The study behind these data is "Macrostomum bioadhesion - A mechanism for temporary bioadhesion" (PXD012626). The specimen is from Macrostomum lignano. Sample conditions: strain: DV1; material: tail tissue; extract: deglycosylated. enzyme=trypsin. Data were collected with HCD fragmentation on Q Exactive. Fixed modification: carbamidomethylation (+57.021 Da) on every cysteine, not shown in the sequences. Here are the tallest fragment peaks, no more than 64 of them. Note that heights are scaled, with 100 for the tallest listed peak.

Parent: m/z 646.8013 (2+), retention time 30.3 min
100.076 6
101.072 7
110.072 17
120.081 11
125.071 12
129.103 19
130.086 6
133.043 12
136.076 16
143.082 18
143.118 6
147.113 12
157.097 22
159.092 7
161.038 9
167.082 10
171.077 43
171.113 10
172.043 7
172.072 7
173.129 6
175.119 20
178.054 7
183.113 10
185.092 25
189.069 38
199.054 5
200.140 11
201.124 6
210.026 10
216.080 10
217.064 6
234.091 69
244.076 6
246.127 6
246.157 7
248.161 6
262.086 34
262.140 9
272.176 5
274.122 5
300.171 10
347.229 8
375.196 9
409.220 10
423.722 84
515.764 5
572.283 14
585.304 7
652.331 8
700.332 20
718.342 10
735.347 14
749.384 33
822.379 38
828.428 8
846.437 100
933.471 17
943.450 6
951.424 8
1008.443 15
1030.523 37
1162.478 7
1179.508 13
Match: LGNGESYYYAR
Probability: 99%
Alternative assignments: -
Modifications: none | Elemental formula: C58H81N15O19 | Error: +3.7 ppm | Intensity explained: 17% | Cleavages seen: 10 of 10 | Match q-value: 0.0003
Peak identities: 175.119 y1 | 246.157 y2 | 409.220 y3 | 572.283 y4 | 735.347 y5 | 822.379 y6 | 951.424 y7 | 1008.443 y8 | 1179.508 y10 | 171.113 b2 | 1162.478 y10-NH3 | 143.118 a2 | 136.076 immonium Y